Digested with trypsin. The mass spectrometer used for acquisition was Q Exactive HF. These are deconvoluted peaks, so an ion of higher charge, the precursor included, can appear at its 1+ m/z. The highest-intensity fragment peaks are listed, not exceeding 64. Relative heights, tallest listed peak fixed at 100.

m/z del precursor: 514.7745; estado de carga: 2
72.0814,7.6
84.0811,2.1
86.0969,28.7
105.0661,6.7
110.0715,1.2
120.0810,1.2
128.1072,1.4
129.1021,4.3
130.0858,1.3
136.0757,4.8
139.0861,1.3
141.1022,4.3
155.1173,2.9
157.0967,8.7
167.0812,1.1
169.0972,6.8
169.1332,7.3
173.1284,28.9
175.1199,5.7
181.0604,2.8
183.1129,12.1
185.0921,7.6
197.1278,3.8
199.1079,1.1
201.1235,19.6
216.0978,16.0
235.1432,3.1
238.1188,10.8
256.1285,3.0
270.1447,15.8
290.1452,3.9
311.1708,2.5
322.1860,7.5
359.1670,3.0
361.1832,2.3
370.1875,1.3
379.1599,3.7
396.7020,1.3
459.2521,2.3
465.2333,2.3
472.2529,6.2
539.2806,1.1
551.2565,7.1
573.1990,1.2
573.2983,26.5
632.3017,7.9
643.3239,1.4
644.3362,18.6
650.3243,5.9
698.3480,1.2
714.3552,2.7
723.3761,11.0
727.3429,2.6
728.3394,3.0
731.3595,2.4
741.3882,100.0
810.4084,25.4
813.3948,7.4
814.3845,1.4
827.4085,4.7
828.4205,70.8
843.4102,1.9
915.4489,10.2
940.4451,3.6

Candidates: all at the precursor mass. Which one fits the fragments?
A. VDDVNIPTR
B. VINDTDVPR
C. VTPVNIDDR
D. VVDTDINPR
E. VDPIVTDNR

It's C: VTPVNIDDR. Ion types: b and y; matched: 2 for A, 2 for B, 7 for C, 3 for D and 2 for E.

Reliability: highly likely, 95%
Fragment assignments: y1 at 175.1199, y2 at 290.1452, y5 at 632.3017, y6 at 731.3595, y7 at 828.4205, y8++ at 465.2333, b2 at 201.1235, y6-NH3 at 714.3552, y7-H2O at 810.4084, b2-H2O at 183.1129, a2 at 173.1284, internal-PVN at 311.1708, internal-PVNID at 539.2806, imm(V) at 72.0814, imm(L/I) at 86.0969